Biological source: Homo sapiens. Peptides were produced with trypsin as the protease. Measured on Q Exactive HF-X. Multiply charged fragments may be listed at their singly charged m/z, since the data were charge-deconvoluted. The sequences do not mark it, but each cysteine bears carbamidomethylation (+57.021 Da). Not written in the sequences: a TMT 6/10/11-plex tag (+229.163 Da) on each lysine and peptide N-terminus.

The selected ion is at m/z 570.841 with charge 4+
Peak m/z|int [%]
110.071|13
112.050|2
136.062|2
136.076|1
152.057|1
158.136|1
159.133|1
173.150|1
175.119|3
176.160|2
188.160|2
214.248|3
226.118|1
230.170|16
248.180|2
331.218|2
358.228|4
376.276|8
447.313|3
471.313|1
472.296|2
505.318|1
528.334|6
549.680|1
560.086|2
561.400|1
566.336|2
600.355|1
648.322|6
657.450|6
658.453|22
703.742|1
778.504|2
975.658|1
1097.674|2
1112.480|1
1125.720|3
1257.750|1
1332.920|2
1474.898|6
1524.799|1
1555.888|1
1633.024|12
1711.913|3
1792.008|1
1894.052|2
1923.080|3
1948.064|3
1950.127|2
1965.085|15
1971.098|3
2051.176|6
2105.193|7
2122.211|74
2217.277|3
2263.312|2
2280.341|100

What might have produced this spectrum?
TMADGNEKKLEK
Probability correct: 0.99
Other candidates: n/a

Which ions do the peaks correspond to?
ion	m/z
tag ion	230.170
b1+	331.218
y1+	376.276
y2+	505.318
precursor-H2O++++	566.336
b4+	648.322
y5-NH3++	658.453
y4+	975.658
y5+	1332.920
y8+	1633.024
y11+	1950.127
precursor+	2280.341

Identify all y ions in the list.
y1, y2, y4, y5, y8 and y11.

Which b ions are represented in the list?
b1 and b4.